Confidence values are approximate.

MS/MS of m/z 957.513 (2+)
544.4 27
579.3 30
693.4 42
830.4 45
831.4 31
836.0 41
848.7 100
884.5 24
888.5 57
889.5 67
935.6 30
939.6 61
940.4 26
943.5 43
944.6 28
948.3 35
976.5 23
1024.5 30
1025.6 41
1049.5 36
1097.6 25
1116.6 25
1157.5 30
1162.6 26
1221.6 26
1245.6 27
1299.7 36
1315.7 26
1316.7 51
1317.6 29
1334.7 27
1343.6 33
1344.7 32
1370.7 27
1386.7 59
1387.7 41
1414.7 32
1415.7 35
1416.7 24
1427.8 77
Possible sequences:
1. MSPLVSHLNLYDIANVK [0.99]
Formula: C86H140N22O25S; Calculated mass: 1913.0081 Da; Intensity explained: 29%; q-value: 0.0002; From protein: malate dehydrogenase (KP509_28G059400, A0A8T2REE3); Protein positions: 110-126; Measured neutral mass: 1913.011 Da
Explained peaks:
544.4 27 y5
579.3 30 n/a
693.4 42 n/a
830.4 45 n/a
831.4 31 n/a
836.0 41 n/a
848.7 100 y15^2
884.5 24 b16^2
888.5 57 n/a
889.5 67 n/a
935.6 30 y8
939.6 61 n/a
940.4 26 n/a
943.5 43 n/a
944.6 28 n/a
948.3 35 precursor-18^2
976.5 23 n/a
1024.5 30 n/a
1025.6 41 n/a
1049.5 36 y9
1097.6 25 n/a
1116.6 25 n/a
1157.5 30 n/a
1162.6 26 y10
1221.6 26 n/a
1245.6 27 n/a
1299.7 36 y11
1315.7 26 n/a
1316.7 51 n/a
1317.6 29 n/a
1334.7 27 n/a
1343.6 33 n/a
1344.7 32 n/a
1370.7 27 b12
1386.7 59 y12
1387.7 41 y12 M+1
1414.7 32 n/a
1415.7 35 n/a
1416.7 24 n/a
1427.8 77 n/a

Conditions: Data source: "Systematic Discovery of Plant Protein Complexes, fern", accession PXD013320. Sample species: Ceratopteris richardii. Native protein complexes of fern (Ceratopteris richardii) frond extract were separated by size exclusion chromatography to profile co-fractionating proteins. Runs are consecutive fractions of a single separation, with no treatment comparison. Frozen fronds powdered, extracted in Tris/NaCl/NP40 buffer, fractionated by SEC (BioSep SEC-s4000), SP3 bead digestion with trypsin, C18 desalting, Orbitrap Fusion data-dependent CID, 75 min gradient. The sample: run type: fraction series; material: frond extract; extract: native extract, size exclusion chromatography. The protease here was trypsin. The mass spectrometer was Orbitrap Fusion. Low-resolution MS/MS; allow 0.5 m/z on fragment masses.